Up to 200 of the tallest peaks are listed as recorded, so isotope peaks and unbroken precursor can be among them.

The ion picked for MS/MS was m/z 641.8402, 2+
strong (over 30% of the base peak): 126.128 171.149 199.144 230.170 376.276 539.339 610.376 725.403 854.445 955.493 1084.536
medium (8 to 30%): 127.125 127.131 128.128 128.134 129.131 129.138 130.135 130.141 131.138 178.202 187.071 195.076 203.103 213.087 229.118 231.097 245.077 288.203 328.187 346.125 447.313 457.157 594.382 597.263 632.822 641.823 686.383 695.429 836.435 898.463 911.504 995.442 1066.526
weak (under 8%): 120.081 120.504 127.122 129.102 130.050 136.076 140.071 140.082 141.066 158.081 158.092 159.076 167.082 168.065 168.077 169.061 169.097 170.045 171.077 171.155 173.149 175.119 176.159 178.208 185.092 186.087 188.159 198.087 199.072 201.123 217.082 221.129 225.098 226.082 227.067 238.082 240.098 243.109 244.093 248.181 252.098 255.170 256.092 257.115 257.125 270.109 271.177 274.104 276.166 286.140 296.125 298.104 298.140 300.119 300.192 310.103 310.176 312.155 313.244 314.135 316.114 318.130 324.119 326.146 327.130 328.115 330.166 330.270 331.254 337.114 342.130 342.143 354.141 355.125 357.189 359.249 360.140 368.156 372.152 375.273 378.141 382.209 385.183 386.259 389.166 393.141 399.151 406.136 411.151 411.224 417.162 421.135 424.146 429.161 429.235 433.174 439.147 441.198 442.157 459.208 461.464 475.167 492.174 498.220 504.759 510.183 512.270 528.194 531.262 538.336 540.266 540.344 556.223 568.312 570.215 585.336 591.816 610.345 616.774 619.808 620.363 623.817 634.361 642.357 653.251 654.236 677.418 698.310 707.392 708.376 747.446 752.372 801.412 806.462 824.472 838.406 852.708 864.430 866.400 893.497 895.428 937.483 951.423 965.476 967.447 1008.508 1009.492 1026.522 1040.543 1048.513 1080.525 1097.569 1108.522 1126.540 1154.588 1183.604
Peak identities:
376.276  y1 +K[TMT6plex]
539.339  y2 +Y
610.376  y3 +A
725.403  y4 +D
854.445  y5 +E
955.493  y6 +T
1084.536  y7 +E
1183.604  y8 +V
199.144  b2 +VV
328.187  b3 +E
429.235  b4 +T
359.249  y1-NH3
707.392  y4-H2O
708.376  y4-NH3
836.435  y5-H2O
937.483  y6-H2O
1066.526  y7-H2O
310.176  b3-H2O
411.224  b4-H2O
540.266  b5-H2O
171.149  a2
300.192  a3
159.076  DA-CO internal
187.071  DA internal
201.123  VE-CO internal
203.103  ET-CO internal
213.087  ET-H2O internal
217.082  ED-CO internal
227.067  ED-H2O internal
229.118  VE internal
231.097  ET internal
245.077  ED internal
298.104  EDA-H2O internal
312.155  VET-H2O internal
316.114  EDA internal
328.115  TED-H2O internal
330.166  VET internal
342.130  ETE-H2O internal
346.125  TED internal
360.140  ETE internal
417.162  TEDA internal
459.208  VETE internal
475.167  ETED internal
136.076  imm Y
230.170  intact tag
126.128  reporter
127.122  reporter
127.125  reporter
127.131  reporter
128.128  reporter
128.134  reporter
129.131  reporter
129.138  reporter
130.135  reporter
130.141  reporter
131.138  reporter
540.344  y2 13C
Peptide: VVETEDAYK[TMT6plex] [0.99]
PTMs: a TMT 6/10/11-plex tag on K9; Formula: C54[13C]4H92N11[15N]O20; Bond coverage: 8 of 8; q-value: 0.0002

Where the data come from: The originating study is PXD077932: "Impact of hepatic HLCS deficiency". Organism(s): Mus musculus. Experimental condition: run type: fraction series; material: liver; genotype: Hlcs floxed; time: 24 h fasted; tmt mix: eGFP-injected control and iCre-injected Hlcs liver knockout; fraction: 2. Enzymatic digestion was performed using trypsin. Fragmentation: HCD; instrument: Orbitrap Fusion Lumos.